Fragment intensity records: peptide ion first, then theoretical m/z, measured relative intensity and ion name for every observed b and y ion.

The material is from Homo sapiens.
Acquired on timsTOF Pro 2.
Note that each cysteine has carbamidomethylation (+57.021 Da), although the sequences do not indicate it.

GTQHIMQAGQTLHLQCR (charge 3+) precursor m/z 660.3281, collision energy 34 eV
335.150 [50] "y2"
357.179 [86] "y5(2+)"
413.721 [93] "y6(2+)"
424.194 [58] "b4"
434.211 [69] "b8(2+)"
462.721 [43] "b9(2+)"
463.208 [21] "y3"
464.245 [52] "y7(2+)"
528.274 [21] "y8(2+)"
537.278 [39] "b5"
556.785 [44] "y9(2+)"
576.292 [84] "y4"
577.275 [10] "b11(2+)"
592.304 [49] "y10(2+)"
633.817 [25] "b12(2+)"
656.333 [87] "y11(2+)"
668.318 [42] "b6"
713.351 [100] "y5"
721.853 [25] "y12(2+)"
778.395 [43] "y13(2+)"
796.377 [10] "b7"
826.435 [67] "y6"
846.925 [40] "y14(2+)"
867.414 [44] "b8"
924.436 [10] "b9"
927.483 [11] "y7"
961.478 [30] "y16(2+)"
1055.542 [12] "y8"
1112.563 [44] "y9"
1153.542 [21] "b11"
1183.600 [22] "y10"
1266.626 [10] "b12"

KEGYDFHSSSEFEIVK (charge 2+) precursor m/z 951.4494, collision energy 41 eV
258.145 [25] "b2"
359.265 [14] "y3"
478.230 [60] "b4"
593.257 [12] "b5"
635.376 [10] "y5"
740.325 [13] "b6"
851.451 [100] "y7"
877.384 [23] "b7"
938.483 [26] "y8"
1025.515 [49] "y9"
1051.448 [61] "b9"
1138.480 [24] "b10"
1162.574 [48] "y10"
1309.642 [11] "y11"
1424.669 [25] "y12"
1543.634 [46] "b13"
1656.718 [11] "b14"

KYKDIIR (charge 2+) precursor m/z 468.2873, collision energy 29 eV
288.203 [12] "y2"
292.166 [14] "b2"
401.287 [55] "y3"
516.314 [39] "y4"
644.409 [100] "y5"
648.372 [8] "b5"
761.456 [5] "b6"
807.472 [46] "y6"

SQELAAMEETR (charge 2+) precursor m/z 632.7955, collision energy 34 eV
276.167 [82] "y2"
345.140 [22] "b3"
405.209 [31] "y3"
458.225 [93] "b4"
529.262 [74] "b5"
534.252 [62] "y4"
665.292 [44] "y5"
736.329 [100] "y6"
807.367 [85] "y7"
920.451 [68] "y8"
989.424 [19] "b9"
1049.493 [68] "y9"